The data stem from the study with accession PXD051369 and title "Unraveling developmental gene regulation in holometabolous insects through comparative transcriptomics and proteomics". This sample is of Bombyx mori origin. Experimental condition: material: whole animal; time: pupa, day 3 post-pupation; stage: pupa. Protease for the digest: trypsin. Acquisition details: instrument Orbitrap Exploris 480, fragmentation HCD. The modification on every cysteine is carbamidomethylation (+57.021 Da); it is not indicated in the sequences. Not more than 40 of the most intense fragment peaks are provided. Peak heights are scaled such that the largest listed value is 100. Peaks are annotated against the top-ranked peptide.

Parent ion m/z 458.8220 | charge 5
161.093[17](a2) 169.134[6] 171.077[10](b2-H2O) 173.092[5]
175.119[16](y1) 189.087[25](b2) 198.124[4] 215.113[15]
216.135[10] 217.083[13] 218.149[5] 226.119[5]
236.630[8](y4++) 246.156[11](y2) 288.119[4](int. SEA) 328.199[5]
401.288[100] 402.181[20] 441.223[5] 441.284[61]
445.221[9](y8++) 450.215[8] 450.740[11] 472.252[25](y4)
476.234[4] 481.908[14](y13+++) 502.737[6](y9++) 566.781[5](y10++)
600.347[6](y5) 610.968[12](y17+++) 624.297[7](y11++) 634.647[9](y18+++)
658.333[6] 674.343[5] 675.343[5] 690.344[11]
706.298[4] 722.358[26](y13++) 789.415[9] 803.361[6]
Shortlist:
1. TSEAAGDSKPVDKDSSDKPEAR (0.99)
Precursor error: +0.7 ppm
Share of listed intensity explained: 39%
Cleavages seen: 12 of 21
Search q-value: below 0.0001